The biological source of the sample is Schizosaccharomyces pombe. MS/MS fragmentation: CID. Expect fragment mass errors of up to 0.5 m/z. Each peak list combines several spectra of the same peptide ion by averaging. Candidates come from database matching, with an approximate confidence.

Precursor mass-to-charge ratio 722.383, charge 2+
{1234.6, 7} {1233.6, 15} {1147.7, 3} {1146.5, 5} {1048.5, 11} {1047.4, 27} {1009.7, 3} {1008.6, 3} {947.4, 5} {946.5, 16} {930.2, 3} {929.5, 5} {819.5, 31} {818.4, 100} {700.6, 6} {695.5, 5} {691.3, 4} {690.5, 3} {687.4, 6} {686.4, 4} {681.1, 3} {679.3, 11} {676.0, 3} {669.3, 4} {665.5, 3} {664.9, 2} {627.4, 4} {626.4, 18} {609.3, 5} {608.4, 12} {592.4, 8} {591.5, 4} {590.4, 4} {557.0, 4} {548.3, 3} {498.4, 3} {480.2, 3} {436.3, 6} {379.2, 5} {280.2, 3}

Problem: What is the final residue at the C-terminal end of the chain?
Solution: R = arginine.

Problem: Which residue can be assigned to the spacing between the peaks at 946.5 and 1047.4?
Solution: A difference of 100.9 is observed; it matches threonine (T), residue mass 101.0.

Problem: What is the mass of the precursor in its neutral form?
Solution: It comes to 1442.751 Da, via (m/z − 1.00728) × 2.

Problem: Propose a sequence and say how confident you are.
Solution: PISVTQPEGVNFR
Posterior probability: 99%

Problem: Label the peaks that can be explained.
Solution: b3-H2O at 280.2 | b4-H2O at 379.2 | y3 at 436.3 | b5-H2O at 480.2 | b5 at 498.4 | y5 at 592.4 | b6-H2O or y11-H2O++ at 608.4 | b6 at 626.4 | b6 isotope at 627.4 | a7 at 695.5 | y7 at 818.4 | y7 isotope at 819.5 | y8-NH3 at 929.5 | y8 at 946.5 | y8 isotope at 947.4 | b10 at 1008.6 | y9 at 1047.4 | y9 isotope at 1048.5 | y10 at 1146.5 | y10 isotope at 1147.7 | y11 at 1233.6 | y11 isotope at 1234.6

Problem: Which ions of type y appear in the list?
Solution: y3, y5, y7, y8, y9, y10 and y11.

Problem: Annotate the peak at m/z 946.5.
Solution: The annotation at m/z 946.5 is y8, which stands for the last 8 residues (QPEGVNFR), charge 1+.

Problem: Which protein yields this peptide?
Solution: Copper amine oxidase 1 (cao1, Q9P7F2), residues 243 to 255.

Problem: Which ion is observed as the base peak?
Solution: That's y7 at m/z 818.4, in other words the last 7 residues (PEGVNFR), charge 1+.